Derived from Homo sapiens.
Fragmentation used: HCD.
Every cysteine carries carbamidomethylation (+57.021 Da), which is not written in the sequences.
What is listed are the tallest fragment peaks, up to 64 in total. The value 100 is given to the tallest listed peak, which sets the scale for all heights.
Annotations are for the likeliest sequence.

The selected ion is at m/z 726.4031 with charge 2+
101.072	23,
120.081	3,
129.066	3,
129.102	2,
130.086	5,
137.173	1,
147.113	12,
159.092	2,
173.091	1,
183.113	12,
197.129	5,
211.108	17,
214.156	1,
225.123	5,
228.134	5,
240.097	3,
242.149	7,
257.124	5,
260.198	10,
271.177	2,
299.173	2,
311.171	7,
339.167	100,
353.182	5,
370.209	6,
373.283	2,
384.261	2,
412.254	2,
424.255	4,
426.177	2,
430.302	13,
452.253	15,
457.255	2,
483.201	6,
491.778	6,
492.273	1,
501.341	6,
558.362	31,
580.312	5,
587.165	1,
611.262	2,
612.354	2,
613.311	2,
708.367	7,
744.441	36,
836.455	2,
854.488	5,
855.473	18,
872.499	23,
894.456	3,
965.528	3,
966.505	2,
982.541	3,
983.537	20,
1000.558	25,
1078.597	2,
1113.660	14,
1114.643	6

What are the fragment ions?
y1 +K = 147.11; y2 +L = 260.20; y3 +L = 373.28; y4 +G = 430.30; y5 +A = 501.34; y6 +G = 558.36; y7 +W = 744.44; y8 +Q = 872.50; y9 +Q = 1000.56; b2 +(-17.03)-QV = 211.11; b3 +Q = 339.17; b4 +L = 452.25; b5 +Q = 580.31; b6 +Q = 708.37; b7 +W = 894.46; y1-H2O = 129.10; y1-NH3 = 130.09; y8-NH3 = 855.47; y9-NH3 = 983.54; y9-NH3++ = 492.27; a2 = 183.11; a3 = 311.17; a4 = 424.26; internal GA = 129.07; internal QL-CO = 214.16; internal VQ = 228.13; internal QL = 242.15; internal QQ = 257.12; internal GAGL = 299.17; internal QLQ = 370.21; Imm-Q = 101.07; Imm-W = 159.09

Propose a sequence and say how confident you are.
(-17.03)-QVQLQQWGAGLLK, probability 99%

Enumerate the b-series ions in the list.
b2, b3, b4, b5, b6 and b7.